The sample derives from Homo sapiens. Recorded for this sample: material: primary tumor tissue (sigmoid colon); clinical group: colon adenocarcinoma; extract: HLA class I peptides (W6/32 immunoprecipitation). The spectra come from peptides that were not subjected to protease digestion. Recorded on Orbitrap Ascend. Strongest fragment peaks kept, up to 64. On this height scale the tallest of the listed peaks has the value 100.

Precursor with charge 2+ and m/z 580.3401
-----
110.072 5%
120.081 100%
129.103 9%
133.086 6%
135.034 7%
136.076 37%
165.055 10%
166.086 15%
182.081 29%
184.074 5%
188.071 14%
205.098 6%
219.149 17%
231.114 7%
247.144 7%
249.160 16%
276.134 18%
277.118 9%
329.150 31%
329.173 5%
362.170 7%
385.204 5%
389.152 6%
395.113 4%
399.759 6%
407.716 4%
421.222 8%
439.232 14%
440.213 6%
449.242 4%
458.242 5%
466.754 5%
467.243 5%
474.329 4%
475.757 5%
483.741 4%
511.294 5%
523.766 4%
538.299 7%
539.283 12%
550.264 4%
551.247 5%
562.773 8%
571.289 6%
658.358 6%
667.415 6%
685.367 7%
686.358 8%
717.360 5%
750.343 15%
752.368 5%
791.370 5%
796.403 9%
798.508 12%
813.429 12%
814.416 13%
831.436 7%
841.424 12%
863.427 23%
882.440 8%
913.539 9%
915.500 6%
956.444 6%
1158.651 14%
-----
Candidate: VFDPVQKTLL
Confidence: probable, 90%
Mods: none | Molecular formula: C55H90N12O15 | Theoretical neutral mass: 1158.6649 Da | Precursor mass error: +0.7 ppm | Bonds covered: 4 of 9 | Protein's organism: Homo sapiens | Measured neutral mass: 1158.666 Da
Labelled peaks: imm(F) at 120.081, a2 at 219.149, b2 at 247.144, b3 at 362.170, y7++ at 399.759, internal DPVQ at 440.213, b8-H2O++ at 449.242, y4 at 474.329, a6 at 658.358, internal PVQKTL at 667.415, b6 at 686.358, y7 at 798.508, y8 at 913.539, b8 at 915.500